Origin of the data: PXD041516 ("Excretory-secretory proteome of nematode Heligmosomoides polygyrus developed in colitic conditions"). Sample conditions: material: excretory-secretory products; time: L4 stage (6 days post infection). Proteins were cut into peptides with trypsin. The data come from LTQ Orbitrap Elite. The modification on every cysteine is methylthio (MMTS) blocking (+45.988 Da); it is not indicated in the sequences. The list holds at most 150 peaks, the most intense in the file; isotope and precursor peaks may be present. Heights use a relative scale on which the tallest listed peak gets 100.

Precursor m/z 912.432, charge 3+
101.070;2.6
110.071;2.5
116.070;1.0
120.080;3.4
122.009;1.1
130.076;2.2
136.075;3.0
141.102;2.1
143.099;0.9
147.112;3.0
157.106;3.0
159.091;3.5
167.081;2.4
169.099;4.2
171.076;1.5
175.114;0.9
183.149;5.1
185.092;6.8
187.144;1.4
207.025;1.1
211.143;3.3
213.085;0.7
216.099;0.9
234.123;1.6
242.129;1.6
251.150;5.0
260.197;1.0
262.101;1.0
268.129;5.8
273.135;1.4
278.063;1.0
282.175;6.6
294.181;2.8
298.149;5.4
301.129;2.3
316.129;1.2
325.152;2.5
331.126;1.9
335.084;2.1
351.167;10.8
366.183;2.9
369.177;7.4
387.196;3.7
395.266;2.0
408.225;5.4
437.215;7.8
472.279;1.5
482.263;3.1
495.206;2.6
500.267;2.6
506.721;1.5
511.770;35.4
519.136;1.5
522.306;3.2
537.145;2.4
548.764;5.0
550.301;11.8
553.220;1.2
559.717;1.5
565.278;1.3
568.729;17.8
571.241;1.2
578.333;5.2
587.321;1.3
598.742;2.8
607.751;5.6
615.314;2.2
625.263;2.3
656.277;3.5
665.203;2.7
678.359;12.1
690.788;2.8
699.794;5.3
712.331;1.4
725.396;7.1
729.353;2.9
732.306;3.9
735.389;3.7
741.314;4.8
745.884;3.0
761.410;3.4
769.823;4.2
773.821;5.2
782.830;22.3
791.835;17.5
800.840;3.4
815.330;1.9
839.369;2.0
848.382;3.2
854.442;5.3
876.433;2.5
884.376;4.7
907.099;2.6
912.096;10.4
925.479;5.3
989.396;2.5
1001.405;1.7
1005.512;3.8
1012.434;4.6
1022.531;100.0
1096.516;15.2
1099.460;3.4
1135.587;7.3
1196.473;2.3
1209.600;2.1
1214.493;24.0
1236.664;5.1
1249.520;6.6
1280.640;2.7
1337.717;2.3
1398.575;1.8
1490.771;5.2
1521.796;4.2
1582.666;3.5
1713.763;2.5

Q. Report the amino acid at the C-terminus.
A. Lysine, written K.

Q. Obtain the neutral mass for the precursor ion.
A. Subtract 1.00728 from the m/z and multiply the result by 3: 2734.274 Da.

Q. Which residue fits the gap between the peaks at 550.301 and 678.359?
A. Between the peaks lies a gap of 128.058, matching glutamine (Q), for which the residue mass is 128.059.

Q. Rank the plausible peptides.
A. IHDAIQGCQSDPSTTIPAEFGLNFK
Match confidence: 0.99

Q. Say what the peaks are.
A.
Q immonium: 101.070
H immonium: 110.071
F immonium: 120.080
internal PA-CO: 141.102
y1: 147.112
internal PS-H2O: 167.081
internal PA: 169.099
internal IP-CO: 183.149
internal PS: 185.092
internal GC: 207.025
internal IP: 211.143
internal DP: 213.085
internal QS: 216.099
b2: 251.150
internal CQ: 278.063
y2: 294.181
internal QSD: 331.126
internal QGC: 335.084
y3: 408.225
b4: 437.215
b9 2+: 506.721
y9 2+: 511.770
a5: 522.306
b5: 550.301
y5: 578.333
b11-H2O 2+: 598.742
b11 2+: 607.751
internal PAEFGL: 615.314
b12 2+: 656.277
b6: 678.359
b13-H2O 2+: 690.788
b13 2+: 699.794
y6: 725.396
b14-H2O 2+: 741.314
b15-H2O 2+: 791.835
b15 2+: 800.840
b16-H2O 2+: 848.382
y7: 854.442
b8: 884.376
y8: 925.479
y9-NH3: 1005.512
b9: 1012.434
y9: 1022.531
b10: 1099.460
b11-H2O: 1196.473
b11: 1214.493
y11: 1236.664
y12: 1337.717
b13: 1398.575
y14: 1521.796
b15-H2O: 1582.666
b16: 1713.763

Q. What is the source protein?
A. SCP domain-containing protein (HPBE_LOCUS9847, A0A183FQ65), residues 85 to 109.

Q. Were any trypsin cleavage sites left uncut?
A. Count: 0.

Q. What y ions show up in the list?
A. y1, y2, y3, y5, y6, y7, y8, y9, y11, y12 and y14.

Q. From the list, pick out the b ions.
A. b2, b4, b5, b6, b8, b9, b10, b11, b12, b13, b15 and b16.